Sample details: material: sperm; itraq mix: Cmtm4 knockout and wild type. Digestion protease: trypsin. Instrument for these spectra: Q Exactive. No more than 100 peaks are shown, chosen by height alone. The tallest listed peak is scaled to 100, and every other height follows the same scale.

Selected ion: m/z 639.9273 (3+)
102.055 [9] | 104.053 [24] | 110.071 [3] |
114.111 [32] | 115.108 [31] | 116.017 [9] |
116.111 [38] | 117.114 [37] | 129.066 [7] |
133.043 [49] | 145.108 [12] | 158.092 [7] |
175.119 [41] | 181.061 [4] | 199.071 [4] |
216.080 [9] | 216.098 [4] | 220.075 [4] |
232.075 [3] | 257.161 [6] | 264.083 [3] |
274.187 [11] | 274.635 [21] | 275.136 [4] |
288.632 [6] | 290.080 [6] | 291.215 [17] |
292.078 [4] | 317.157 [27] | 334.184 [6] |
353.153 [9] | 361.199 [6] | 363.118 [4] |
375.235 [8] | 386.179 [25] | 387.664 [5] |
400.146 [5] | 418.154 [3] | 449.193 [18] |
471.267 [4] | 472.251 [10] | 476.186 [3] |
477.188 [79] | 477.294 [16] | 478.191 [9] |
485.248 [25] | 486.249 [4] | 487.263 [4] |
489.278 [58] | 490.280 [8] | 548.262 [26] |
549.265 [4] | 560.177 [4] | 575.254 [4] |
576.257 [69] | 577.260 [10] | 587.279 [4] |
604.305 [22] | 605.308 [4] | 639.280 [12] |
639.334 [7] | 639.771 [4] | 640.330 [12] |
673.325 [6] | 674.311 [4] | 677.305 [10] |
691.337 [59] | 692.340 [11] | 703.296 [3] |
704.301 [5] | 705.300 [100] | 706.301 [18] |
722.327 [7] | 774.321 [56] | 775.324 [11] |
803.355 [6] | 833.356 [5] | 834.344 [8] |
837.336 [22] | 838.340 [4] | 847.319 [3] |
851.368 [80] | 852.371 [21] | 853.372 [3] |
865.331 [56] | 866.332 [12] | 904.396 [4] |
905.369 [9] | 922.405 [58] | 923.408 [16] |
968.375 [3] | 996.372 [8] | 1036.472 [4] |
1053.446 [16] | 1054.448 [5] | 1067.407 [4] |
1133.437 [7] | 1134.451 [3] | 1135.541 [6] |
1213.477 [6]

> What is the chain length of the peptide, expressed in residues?
Residue count: 15.

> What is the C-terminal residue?
Arginine (R).

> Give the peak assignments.
imm E 102.06; imm M 104.05; tag reporter 114.11; tag reporter 115.11; tag reporter 116.11; tag reporter 117.11; imm C(cam) 133.04; whole tag 145.11; y1-NH3 158.09; y1 175.12; NT internal 216.10; AC(+57.02) internal 232.08; y2-NH3 257.16; C(+57.02)M-CO internal 264.08; y2 274.19; EC(+57.02) internal 290.08; C(+57.02)M internal 292.08; b2 317.16; C(+57.02)MA internal 363.12; y3 375.24; SDNT internal 418.15; a3 449.19; y4-H2O 471.27; y4-NH3 472.25; b3 477.19; b3 isotope 478.19; y4 489.28; y4 isotope 490.28; a4 548.26; a4 isotope 549.27; b4 576.26; b4 isotope 577.26; y5-NH3 587.28; y5 604.31; y5 isotope 605.31; y6-H2O 673.33; y6-NH3 674.31; a5 677.31; y6 691.34; y6 isotope 692.34; b5 705.30; b5 isotope 706.30; y7-H2O 833.36; y7-NH3 834.34; a6 837.34; a6 isotope 838.34; b6-H2O 847.32; y7 851.37; y7 isotope 852.37; y7 2nd isotope 853.37; b6 865.33; b6 isotope 866.33; y8-H2O 904.40; y8 922.41; y8 isotope 923.41; a7 968.38; b7 996.37; y9 1053.45; y9 isotope 1054.45; b8 1067.41; y10 1213.48

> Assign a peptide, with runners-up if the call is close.
1. (+144.10)-GDC(+57.02)VEC(+57.02)MAC(+57.02)SDNTVR (confident, 99%)

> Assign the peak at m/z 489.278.
m/z 489.278 is identified as y4, representing the last 4 residues (NTVR), charge 1+.

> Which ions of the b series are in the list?
b2, b3, b4, b5, b6, b7 and b8.

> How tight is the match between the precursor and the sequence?
m/z calculated: 639.9275. Resulting error: -0.3 ppm.

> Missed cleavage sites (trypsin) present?
Count: 0.